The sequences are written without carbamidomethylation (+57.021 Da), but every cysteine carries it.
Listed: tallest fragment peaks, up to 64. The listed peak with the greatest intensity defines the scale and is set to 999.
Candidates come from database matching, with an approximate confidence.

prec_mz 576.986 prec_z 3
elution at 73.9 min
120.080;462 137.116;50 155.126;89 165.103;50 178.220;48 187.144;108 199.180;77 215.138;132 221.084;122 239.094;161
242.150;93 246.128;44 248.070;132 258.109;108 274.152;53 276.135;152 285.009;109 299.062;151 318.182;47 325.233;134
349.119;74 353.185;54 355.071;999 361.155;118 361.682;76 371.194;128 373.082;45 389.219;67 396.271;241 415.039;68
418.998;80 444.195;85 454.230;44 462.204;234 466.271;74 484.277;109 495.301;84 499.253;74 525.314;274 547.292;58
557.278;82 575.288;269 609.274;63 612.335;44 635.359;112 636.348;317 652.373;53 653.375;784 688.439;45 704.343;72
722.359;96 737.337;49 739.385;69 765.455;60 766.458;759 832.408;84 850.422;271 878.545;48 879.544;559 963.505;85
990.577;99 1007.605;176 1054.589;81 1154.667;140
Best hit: ITSCIFQLLQEAGIK(+8.01)
Confidence: almost certain
Monoisotopic mass: 1727.9371 Da | From protein: Bifunctional phosphoribosylaminoimidazole carboxylase/phosphoribosylaminoimidazole succinocarboxamide synthetase (PAICS, P22234) | Order not fixed by the main ion series: I1-T2, S3-C4, G13-I14
Annotation: y_1 = 155.126, y_3 = 325.233, y_4 = 396.271, y_5 = 525.314, y_6 = 653.375, y_7 = 766.458, y_8 = 879.544, y_9 = 1007.605, y_10 = 1154.667, b_2 = 215.138, b_4 = 462.204, b_5 = 575.288, b_6 = 722.359, b_7 = 850.422, b_8 = 963.505, y_1-H2O = 137.116, y_6-H2O = 635.359, y_6-NH3 = 636.348, y_6-H2O++ = 318.182, y_9-NH3 = 990.577, y_9-H2O++ = 495.301, b_4-H2O = 444.195, b_5-H2O = 557.278, b_6-H2O = 704.343, b_7-H2O = 832.408, a_2 = 187.144, a_5 = 547.292, internal QL = 242.150, internal SC = 248.070, internal QE = 258.109, internal FQ = 276.135, internal TSC = 349.119, internal LQE-H2O = 353.185, internal SCI = 361.155, internal LQE = 371.194, internal IFQ = 389.219, internal LLQE = 484.277, imm. F = 120.080

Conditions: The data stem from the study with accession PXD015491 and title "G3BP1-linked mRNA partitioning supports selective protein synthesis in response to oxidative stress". Species sampled: Homo sapiens. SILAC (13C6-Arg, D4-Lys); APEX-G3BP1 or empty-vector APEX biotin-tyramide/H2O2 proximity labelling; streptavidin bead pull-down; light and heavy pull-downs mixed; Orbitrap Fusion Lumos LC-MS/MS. The sample: strain: PC-3; material: cells; extract: streptavidin pull-down of APEX-biotinylated proteins; silac mix: light empty-vector APEX control and heavy APEX-G3BP1. Protein cleavage by trypsin. The measurements used Orbitrap Fusion Lumos as the mass spectrometer and HCD for fragmentation.